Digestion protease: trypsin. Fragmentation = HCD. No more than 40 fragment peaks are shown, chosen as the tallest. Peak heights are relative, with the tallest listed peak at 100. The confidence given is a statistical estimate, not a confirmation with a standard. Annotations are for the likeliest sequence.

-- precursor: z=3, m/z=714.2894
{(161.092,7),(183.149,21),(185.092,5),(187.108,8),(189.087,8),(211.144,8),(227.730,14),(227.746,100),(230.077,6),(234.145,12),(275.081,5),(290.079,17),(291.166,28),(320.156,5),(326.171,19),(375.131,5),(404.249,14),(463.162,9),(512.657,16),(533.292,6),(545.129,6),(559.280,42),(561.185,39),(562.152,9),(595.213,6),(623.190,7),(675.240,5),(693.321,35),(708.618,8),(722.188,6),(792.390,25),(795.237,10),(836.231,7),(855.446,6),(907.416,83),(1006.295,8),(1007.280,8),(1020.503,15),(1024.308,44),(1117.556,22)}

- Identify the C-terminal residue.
  Residue: lysine (K).

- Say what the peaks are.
  234.145: y2 +SK, 291.166: y3 +G, 404.249: y4 +I, 533.292: y5 +E, 693.321: y6 +C[Carbamidomethyl], 792.390: y7 +V, 907.416: y8 +D, 1020.503: y9 +I, 1117.556: y10 +P, 559.280: y10^2, 189.087: b2 +ST, 463.162: b4 +NC[Carbamidomethyl], 623.190: b5 +C[Carbamidomethyl], 795.237: b7 +GD, 1024.308: b9 +ND, 1006.295: b9-H2O, 1007.280: b9-NH3, 161.092: a2, 708.618: p-NH3^3, 183.149: internal-PI-CO, 211.144: internal-PI, 230.077: internal-DN, 275.081: internal-NC[Carbamidomethyl], 290.079: internal-C[Carbamidomethyl]E, 326.171: internal-DPI, 375.131: internal-DVC[Carbamidomethyl]

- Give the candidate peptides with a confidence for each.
  STNC[Carbamidomethyl]C[Carbamidomethyl]GDNDPIDVC[Carbamidomethyl]EIGSK (firm, 99%)

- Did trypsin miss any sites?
  No missed cleavages.

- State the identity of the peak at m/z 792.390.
  m/z 792.390 is due to y7, that is, the last 7 residues (VCEIGSK), charge 1+.